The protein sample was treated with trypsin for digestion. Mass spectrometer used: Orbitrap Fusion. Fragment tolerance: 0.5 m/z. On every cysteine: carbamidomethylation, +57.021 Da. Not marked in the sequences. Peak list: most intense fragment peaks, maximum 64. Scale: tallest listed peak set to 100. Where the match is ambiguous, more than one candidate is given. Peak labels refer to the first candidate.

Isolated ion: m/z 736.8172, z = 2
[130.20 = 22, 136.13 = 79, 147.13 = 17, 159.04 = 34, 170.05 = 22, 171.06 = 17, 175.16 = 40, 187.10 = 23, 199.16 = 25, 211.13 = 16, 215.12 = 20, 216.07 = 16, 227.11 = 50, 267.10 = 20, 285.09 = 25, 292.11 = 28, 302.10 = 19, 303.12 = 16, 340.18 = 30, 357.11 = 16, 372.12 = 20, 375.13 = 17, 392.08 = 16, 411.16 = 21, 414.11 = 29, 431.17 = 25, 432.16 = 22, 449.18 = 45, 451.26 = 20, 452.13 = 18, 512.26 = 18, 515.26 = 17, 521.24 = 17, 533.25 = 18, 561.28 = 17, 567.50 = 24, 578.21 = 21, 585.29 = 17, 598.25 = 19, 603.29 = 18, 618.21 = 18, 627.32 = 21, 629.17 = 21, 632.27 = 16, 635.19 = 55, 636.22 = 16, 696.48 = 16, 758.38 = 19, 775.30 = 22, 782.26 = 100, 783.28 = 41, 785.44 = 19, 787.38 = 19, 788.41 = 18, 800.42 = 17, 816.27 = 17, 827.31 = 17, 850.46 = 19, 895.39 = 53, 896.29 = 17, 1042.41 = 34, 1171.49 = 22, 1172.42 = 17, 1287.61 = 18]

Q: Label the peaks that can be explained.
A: y1 at 175.16 | y3 at 392.08 | y4 at 449.18 | y6 at 635.19 | y7 at 782.26 | y8 at 895.39 | y9 at 1042.41 | y10 at 1171.49 | b2 at 302.10 | b3 at 431.17 | y3-NH3 at 375.13 | y6-NH3 at 618.21 | y5 or b4 at 578.21 | y6 isotope at 636.22 | y7 isotope at 783.28 | y8 isotope at 896.29 | y10 isotope at 1172.42

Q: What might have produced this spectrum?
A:
  WDEFLFGEGGCR - very strong